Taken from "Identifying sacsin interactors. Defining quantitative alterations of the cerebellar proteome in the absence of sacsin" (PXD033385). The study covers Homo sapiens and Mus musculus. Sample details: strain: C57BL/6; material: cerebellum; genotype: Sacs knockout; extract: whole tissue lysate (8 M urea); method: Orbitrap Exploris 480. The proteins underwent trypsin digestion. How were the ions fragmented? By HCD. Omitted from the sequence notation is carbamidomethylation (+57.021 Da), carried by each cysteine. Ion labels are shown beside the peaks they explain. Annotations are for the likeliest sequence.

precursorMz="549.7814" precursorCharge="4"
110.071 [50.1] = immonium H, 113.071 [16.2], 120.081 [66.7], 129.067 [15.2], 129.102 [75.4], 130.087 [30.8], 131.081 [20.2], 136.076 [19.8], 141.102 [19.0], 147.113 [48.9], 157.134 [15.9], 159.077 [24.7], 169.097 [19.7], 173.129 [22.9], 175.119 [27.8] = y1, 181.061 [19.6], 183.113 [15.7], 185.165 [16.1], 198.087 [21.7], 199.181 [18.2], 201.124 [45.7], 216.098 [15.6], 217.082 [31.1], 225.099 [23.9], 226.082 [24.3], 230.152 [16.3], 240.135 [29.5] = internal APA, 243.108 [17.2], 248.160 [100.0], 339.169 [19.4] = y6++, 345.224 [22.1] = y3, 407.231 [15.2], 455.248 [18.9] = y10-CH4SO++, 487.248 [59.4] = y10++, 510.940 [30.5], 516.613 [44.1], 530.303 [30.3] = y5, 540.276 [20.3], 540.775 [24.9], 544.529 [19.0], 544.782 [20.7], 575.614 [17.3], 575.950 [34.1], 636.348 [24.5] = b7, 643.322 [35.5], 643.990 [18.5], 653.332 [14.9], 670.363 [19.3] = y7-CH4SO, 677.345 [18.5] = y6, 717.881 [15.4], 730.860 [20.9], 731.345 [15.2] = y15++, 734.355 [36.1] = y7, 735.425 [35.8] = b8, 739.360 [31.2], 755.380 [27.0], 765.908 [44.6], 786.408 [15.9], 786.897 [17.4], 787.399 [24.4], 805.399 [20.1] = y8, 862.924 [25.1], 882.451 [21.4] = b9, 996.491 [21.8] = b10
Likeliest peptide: GGLHTVAVM[+15.9949]NVGAPAAGM[+15.9949]NAAVR
Conf.: secure, 99%
Monoisotopic mass: 2195.0939 Da; Error: +1.2 ppm; Intensity explained: 27%; Cleavages seen: 11 of 22; Protein match: ATP-dependent 6-phosphofructokinase, muscle type (Pfkm, P47857); Taxon: Mus musculus; Precursor neutral mass: 2195.096 Da